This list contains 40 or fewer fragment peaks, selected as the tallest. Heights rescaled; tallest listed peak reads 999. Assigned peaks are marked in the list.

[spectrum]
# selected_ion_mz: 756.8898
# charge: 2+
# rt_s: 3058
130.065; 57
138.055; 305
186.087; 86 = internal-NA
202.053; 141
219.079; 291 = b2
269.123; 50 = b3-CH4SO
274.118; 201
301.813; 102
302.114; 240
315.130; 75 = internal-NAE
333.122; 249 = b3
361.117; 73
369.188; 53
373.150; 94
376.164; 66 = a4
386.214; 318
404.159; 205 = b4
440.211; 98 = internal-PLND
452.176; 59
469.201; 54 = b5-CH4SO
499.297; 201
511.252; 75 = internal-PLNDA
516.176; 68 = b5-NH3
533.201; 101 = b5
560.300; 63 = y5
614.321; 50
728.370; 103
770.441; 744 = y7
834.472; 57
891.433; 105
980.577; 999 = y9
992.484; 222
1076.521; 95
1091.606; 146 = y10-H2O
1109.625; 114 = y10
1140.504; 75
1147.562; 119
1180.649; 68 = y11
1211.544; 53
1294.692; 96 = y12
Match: AM(+15.99)NAEPIPLNDALK (confidence 90%)
Mods: oxidation on M2
Molecular formula: C65H109N17O22S
Monoisotopic mass: 1511.7654 Da
Mass error: -0.2 ppm
Bond coverage: 6 of 13
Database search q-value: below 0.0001
From protein: UBA domain-containing protein (SMACR_07551, A0A8S8ZZB0)
Position in protein: 698-711
Taxon: Sordaria macrospora
Precursor neutral mass: 1511.765 Da
Probably co-isolated: DWAM(+15.99)TYNDLPNR/2 at m/z 756.33, with b2 302.114, b3 373.150, y3 386.214, y4 499.297, y5 614.321, y6 728.370, y7 891.433

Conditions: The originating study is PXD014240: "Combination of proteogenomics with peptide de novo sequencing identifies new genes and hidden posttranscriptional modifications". Sample source (organism): Sordaria macrospora. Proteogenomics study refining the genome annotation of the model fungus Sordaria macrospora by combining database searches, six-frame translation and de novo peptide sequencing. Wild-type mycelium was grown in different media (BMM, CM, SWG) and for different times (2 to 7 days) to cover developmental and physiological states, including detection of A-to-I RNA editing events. Proteolysis was carried out with trypsin.